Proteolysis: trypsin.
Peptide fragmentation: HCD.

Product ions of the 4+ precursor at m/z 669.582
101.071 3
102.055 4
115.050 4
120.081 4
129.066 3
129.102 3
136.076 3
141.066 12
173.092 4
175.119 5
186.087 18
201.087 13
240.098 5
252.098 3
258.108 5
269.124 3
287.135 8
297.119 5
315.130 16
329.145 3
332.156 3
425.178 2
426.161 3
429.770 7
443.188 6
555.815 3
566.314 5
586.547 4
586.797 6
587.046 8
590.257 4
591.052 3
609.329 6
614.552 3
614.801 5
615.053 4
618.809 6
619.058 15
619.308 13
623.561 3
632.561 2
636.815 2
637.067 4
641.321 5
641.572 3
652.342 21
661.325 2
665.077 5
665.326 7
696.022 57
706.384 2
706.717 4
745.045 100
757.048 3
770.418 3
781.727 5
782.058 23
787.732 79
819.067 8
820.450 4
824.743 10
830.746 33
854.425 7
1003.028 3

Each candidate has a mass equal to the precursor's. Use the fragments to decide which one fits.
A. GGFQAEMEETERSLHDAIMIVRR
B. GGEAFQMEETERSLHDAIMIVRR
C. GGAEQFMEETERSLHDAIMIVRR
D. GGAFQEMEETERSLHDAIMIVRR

Answer C: GGAEQFMEETERSLHDAIMIVRR. Tally of matched b and y ions: 10 for A, 12 for B, 16 for C and 13 for D.

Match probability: 99%
Peak annotations:
imm(Q)	101.07
imm(E)	102.06
b2+	115.05
imm(F)	120.08
int(GA)	129.07
int(AE-CO)	173.09
y1+	175.12
b3+	186.09
int(AE)	201.09
int(EQ-H2O)	240.10
int(EQ)	258.11
a4+	287.14
b4-H2O+	297.12
b4+	315.13
int(AEQ)	329.15
b5-H2O+	425.18
b5-NH3+	426.16
y7++	429.77
b5+	443.19
y9++	555.82
y14+++	566.31
b6+	590.26
y15+++	609.33
y16+++	652.34
prec-H2O++++	665.08
prec-NH3++++	665.33
y17+++	696.02
y18+++	745.05
y19+++	787.73
y20+++	830.75
y21+++	854.43